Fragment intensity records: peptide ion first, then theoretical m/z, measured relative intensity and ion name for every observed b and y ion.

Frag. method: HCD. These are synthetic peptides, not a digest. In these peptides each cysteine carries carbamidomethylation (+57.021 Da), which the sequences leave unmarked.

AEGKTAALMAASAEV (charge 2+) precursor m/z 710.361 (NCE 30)
118.086 120 y1
201.087 559 b2
247.129 290 y2
318.166 110 y3
371.708 80 b8++
386.203 90 b4
405.198 90 y4
437.229 490 b9++
472.747 999 b10++
476.235 50 y5
487.251 70 b5
508.266 410 b11++
551.782 170 b12++
558.288 160 b6
629.325 230 b7
742.409 559 b8
873.450 599 b9
944.487 360 b10
1015.524 300 b11
1102.556 120 b12
1173.593 120 b13
1302.636 50 b14

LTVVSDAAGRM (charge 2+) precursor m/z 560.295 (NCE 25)
150.058 20 y1
215.139 400 b2
306.159 10 y2
314.207 180 b3
363.181 120 y3
403.695 30 y8++
413.276 160 b4
434.218 120 y4
453.229 140 y9++
485.769 50 b10++
500.308 30 b5
503.753 30 y10++
505.255 160 y5
615.335 20 b6
620.282 230 y6
686.372 10 b7
707.314 999 y7
757.409 20 b8
806.383 649 y8
905.451 450 y9
970.532 10 b10
1006.499 70 y10

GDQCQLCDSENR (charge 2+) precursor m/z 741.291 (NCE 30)
173.056 110 b2
175.119 90 y1
289.162 140 y2
301.114 190 b3
418.204 80 y3
461.145 170 b4
505.237 350 y4
589.203 80 b5
591.237 140 y9++
620.263 360 y5
655.267 90 y10++
702.288 110 b6
780.294 999 y6
893.378 759 y7
1021.437 370 y8
1181.467 330 y9

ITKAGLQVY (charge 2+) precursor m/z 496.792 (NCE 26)
182.081 709 y1
215.139 240 b2
281.150 559 y2
343.234 50 b3
356.721 420 b7++
406.255 210 b8++
409.208 40 y3
414.271 40 b4
440.250 10 y8++
471.293 50 b5
522.292 10 y4
584.377 80 b6
650.351 40 y6
712.435 999 b7
778.446 549 y7
811.504 509 b8
879.493 569 y8

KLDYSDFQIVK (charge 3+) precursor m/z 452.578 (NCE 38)
147.113 999 y1
242.186 123 b2
244.166 34 y4++
246.181 561 y2
317.700 22 y5++
357.213 370 b3
359.265 348 y3
487.324 191 y4
520.277 213 b4
607.309 79 b5
634.392 157 y5
722.336 359 b6
749.419 67 y6
836.451 11 y7
869.404 45 b7
997.463 22 b8

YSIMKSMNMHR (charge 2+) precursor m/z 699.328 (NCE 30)
175.119 180 y1
251.103 260 b2
312.178 60 y2
364.187 200 b3
443.218 70 y3
452.218 210 y7++
495.227 30 b4
517.738 300 y8++
557.261 130 y4
574.280 180 y9++
617.796 310 y10++
688.302 180 y5
710.354 60 b6
775.334 999 y6
903.429 749 y7
1034.469 699 y8
1147.553 120 y9
1223.537 30 b10
1234.585 20 y10

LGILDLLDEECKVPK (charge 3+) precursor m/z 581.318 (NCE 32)
147.113 70 y1
171.113 310 b2
244.166 999 y2
284.197 280 b3
343.234 90 y3
397.281 20 b4
445.226 30 y7++
471.329 40 y4
502.740 80 y8++
512.308 130 b5
559.282 230 y9++
615.824 290 y10++
625.392 60 b6
631.360 100 y5
673.337 589 y11++
729.879 799 y12++
760.402 90 y6
786.421 160 y13++
814.932 619 y14++
889.445 130 y7
1004.472 390 y8
1117.556 230 y9
1230.640 60 y10
1345.667 80 y11
1458.751 20 y12

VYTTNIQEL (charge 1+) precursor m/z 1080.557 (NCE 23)
389.203 160 y3
502.287 60 y4
579.277 240 b5
616.330 140 y5
692.361 999 b6
717.378 140 y6
818.425 200 y7
820.420 420 b7
949.463 589 b8